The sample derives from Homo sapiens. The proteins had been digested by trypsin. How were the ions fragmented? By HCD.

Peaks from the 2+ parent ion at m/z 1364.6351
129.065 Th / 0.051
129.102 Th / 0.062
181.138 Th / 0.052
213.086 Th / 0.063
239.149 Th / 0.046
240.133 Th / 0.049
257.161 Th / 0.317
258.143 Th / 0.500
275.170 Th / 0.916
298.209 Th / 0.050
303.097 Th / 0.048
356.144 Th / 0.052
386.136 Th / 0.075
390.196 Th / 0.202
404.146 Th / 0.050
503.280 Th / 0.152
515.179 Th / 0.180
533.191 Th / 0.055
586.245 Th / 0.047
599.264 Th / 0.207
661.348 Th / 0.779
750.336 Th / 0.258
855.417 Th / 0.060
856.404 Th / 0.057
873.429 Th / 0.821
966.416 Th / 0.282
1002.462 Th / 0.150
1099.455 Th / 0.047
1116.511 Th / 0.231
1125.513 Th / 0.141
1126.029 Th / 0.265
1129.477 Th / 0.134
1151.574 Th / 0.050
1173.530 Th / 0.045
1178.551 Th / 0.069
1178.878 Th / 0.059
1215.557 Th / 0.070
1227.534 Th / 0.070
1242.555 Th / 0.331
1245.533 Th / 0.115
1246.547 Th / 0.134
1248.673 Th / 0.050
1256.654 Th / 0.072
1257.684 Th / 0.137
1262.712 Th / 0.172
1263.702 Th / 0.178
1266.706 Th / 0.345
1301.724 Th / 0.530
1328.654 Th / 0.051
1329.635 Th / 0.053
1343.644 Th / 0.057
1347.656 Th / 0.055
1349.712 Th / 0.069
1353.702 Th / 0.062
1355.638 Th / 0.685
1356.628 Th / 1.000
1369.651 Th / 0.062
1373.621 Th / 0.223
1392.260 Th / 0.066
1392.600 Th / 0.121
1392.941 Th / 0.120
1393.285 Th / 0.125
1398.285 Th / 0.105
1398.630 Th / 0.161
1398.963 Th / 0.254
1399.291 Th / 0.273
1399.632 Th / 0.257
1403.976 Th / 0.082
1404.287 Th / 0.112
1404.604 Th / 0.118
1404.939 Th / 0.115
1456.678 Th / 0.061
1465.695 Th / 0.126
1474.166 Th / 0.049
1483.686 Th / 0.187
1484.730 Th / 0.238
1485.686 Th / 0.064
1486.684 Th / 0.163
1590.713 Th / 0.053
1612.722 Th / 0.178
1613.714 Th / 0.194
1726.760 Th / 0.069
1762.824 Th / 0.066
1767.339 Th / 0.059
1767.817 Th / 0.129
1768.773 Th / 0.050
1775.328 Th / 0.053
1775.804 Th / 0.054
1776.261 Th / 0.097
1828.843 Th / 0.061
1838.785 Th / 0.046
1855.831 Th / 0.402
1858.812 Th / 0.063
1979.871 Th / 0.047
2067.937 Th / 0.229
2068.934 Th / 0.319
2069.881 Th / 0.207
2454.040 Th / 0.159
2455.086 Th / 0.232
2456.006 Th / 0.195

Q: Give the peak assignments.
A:
275.170 → y(2)
390.196 → y(3)
503.280 → y(4)
661.348 → y(6)
873.429 → y(8)
1002.462 → y(9)
1116.511 → y(10)
1245.533 → y(11)
1373.621 → y(12)
1486.684 → y(13)
1762.824 → y(15)
1125.513 → y(19)++
750.336 → b(6)
966.416 → b(8)
1129.477 → b(9)
1242.555 → b(10)
1355.638 → b(11)
1483.686 → b(12)
1612.722 → b(13)
1726.760 → b(14)
1855.831 → b(15)
2067.937 → b(17)
2454.040 → b(21)
1227.534 → b(21)++
129.102 → y(1)-H2O
257.161 → y(2)-H2O
258.143 → y(2)-NH3
855.417 → y(8)-H2O
856.404 → y(8)-NH3
1465.695 → b(12)-H2O
1838.785 → b(15)-NH3
213.086 → int(PD)
599.264 → int(PDGTLD)
1246.547 → y(11) M+1
1613.714 → b(13) M+1
2068.934 → b(17) M+1

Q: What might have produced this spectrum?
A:
  SYIDRDSEYLLQENEPDGTLDQK (very strong, 99%)

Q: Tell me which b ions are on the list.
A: b6, b8, b9, b10, b11, b12, b13, b14, b15, b17 and b21.